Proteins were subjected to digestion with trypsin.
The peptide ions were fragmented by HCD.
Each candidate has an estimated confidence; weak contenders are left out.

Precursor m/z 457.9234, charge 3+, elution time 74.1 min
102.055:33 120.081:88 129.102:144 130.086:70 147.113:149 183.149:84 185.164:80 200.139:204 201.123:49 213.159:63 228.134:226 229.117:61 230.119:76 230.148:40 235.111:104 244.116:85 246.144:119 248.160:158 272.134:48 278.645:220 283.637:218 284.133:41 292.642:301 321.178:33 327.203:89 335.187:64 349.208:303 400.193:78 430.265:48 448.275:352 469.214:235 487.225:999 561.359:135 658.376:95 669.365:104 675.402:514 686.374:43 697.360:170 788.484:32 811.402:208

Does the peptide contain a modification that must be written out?
None.

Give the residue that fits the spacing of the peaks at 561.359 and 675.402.
Measured gap 114.043 versus residue mass 114.043: a match to asparagine (N).

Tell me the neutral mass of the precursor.
1370.748 Da, the result of (m/z minus 1.00728) times 3.

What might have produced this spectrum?
DRQSPINIVTTK (0.99)

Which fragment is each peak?
129.10 y1-H2O
130.09 y1-NH3
147.11 y1
185.16 internal-IV-CO
200.14 internal-IN-CO
201.12 internal-VT
213.16 internal-IV
228.13 internal-IN
230.15 y2-H2O
235.11 b4-H2O^2+
244.12 b4^2+
248.16 y2
272.13 b2
283.64 b5-H2O^2+
292.64 b5^2+
327.20 internal-NIV
349.21 y3
400.19 b3
430.27 y4-H2O
448.28 y4
469.21 b4-H2O
487.23 b4
561.36 y5
658.38 y6-NH3
669.37 a6
675.40 y6
697.36 b6
788.48 y7
811.40 b7

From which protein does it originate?
Carbonic anhydrase 4 (CA4, P22748), residues 49 to 60.

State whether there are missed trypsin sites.
It contains 1, located after R2.

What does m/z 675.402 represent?
That peak, m/z 675.402, is y6: the last 6 residues (NIVTTK), charge 1+.